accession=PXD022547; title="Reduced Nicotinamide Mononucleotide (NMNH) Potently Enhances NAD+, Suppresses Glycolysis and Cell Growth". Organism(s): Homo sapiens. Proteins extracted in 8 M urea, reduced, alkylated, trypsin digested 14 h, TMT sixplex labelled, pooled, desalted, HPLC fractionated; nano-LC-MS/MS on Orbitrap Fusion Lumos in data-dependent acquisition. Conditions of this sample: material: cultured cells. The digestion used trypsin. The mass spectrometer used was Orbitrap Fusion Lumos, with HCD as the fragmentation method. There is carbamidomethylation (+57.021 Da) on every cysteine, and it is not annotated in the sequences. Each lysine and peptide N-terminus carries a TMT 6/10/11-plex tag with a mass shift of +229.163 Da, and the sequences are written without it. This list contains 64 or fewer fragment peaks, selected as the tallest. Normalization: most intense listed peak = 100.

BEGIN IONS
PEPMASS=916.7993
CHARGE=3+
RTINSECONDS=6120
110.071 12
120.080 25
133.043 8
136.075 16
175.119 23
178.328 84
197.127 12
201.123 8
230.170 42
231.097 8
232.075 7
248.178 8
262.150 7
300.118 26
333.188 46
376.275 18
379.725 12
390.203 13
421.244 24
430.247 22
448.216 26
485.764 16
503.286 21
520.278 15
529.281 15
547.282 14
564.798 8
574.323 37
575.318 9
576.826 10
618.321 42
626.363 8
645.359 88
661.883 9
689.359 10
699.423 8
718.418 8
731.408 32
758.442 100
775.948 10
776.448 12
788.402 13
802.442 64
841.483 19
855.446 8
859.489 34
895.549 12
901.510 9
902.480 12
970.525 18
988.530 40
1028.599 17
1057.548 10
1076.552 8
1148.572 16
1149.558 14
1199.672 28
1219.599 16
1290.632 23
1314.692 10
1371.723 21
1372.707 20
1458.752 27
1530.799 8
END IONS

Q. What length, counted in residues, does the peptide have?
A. Residues: 25.

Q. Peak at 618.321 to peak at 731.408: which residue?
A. Between the peaks lies a gap of 113.087, matching leucine or isoleucine (L/I), for which the residue mass is 113.084.

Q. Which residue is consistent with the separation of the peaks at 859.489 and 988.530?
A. The spacing of 129.041 matches glutamate (E), whose residue mass is 129.043.

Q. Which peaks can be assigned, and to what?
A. 175.12 is y(1) +R, 262.15 is y(2) +S, 333.19 is y(3) +A, 448.22 is y(4) +D, 547.28 is y(5) +V, 618.32 is y(6) +A, 731.41 is y(7) +L, 802.44 is y(8) +A, 1028.60 is y(10) +IL, 1199.67 is y(12) +GN, 1314.69 is y(13) +D, 1371.72 is y(14) +G, 1458.75 is y(15) +S, 390.20 is b(1) +C, 503.29 is b(2) +L, 574.32 is b(3) +A, 645.36 is b(4) +A, 758.44 is b(5) +L, 859.49 is b(6) +T, 988.53 is b(7) +E, 1148.57 is b(8) +C, 1219.60 is b(9) +A, 1290.63 is b(10) +A, 841.48 is b(6)-H2O, 970.53 is b(7)-H2O, 231.10 is internal-TE, 232.08 is internal-CA, 133.04 is immonium C(cam), 230.17 is cleaved tag

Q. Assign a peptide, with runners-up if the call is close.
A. {"CLAALTECAASGDGNILALAVDASR": 0.99}

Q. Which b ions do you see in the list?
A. b1, b2, b3, b4, b5, b6, b7, b8, b9 and b10.